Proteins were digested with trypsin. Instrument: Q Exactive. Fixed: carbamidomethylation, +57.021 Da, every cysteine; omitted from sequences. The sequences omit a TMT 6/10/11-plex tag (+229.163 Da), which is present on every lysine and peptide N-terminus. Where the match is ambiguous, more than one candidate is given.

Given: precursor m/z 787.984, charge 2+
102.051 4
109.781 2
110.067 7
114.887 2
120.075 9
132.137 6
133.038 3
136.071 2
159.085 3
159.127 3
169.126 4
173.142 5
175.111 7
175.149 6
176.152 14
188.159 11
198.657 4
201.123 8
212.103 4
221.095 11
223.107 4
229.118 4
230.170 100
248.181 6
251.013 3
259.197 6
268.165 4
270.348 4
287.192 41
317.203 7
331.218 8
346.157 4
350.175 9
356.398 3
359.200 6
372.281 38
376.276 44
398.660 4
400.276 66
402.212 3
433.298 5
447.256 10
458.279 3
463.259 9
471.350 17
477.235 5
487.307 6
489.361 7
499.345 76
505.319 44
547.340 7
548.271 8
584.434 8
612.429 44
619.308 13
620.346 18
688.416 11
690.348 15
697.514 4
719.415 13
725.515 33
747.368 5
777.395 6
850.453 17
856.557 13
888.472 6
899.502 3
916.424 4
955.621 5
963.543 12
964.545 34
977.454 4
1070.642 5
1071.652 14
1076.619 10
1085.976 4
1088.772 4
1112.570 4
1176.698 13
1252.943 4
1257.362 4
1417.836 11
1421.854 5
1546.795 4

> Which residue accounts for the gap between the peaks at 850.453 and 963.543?
Observed difference: 113.090. Matching residue: leucine or isoleucine (L/I). Residue mass: 113.084.

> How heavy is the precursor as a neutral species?
The calculation (m/z − 1.00728) × 2 returns 1573.953 Da.

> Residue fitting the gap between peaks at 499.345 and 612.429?
Difference 113.084, in line with leucine or isoleucine (L/I) (residue mass 113.084).

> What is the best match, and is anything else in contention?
{"GIVILMVDEK": 0.99}

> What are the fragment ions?
376.276 → y1
505.319 → y2
620.346 → y3
719.415 → y4
850.453 → y5
963.543 → y6
1076.619 → y7
287.192 → b1
400.276 → b2
499.345 → b3
612.429 → b4
725.515 → b5
856.557 → b6
955.621 → b7
1070.642 → b8
487.307 → y2-H2O
259.197 → a1
372.281 → a2
471.350 → a3
584.434 → a4
697.514 → a5
230.170 → cleaved tag

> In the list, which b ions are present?
b1, b2, b3, b4, b5, b6, b7 and b8.